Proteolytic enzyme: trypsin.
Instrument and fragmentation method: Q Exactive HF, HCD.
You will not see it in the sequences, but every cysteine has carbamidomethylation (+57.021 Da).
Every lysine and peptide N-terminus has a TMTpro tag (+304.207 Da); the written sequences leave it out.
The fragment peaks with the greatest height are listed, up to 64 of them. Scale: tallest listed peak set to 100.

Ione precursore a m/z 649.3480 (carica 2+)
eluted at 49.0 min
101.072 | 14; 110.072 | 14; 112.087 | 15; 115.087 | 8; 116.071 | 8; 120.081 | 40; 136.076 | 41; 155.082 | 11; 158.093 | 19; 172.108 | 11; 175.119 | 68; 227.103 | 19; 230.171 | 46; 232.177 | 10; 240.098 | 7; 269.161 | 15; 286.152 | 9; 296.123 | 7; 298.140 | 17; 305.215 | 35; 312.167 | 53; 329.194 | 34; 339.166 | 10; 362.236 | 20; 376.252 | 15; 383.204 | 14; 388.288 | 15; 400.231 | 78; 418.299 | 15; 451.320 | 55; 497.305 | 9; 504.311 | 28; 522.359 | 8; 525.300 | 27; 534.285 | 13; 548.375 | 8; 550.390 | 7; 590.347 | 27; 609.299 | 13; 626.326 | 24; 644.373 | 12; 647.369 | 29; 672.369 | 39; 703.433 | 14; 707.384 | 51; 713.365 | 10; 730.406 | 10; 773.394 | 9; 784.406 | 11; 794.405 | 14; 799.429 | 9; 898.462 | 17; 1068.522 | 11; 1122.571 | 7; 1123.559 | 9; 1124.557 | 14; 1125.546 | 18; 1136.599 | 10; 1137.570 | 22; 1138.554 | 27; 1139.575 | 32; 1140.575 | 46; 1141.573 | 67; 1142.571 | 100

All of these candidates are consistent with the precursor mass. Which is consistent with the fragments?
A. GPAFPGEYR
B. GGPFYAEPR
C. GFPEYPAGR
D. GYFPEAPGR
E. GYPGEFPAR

The peptide is GYFPEAPGR (D). Matched b and y ions by option: 3 for A, 3 for B, 5 for C, 9 for D and 5 for E.

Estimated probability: 0.99
Ions assigned: 112.087 immonium R-NH3 | 120.081 immonium F | 136.076 immonium Y | 158.093 y1-NH3 | 175.119 y1 | 298.140 int PEA | 305.215 whole tag | 312.167 y3-NH3 | 329.194 y3 | 362.236 b1 | 383.204 y4-NH3 | 400.231 y4 | 497.305 a2 | 525.300 b2 | 609.299 y6-NH3 | 626.326 y6 | 644.373 a3 | 672.369 b3 | 773.394 y7 | 898.462 b5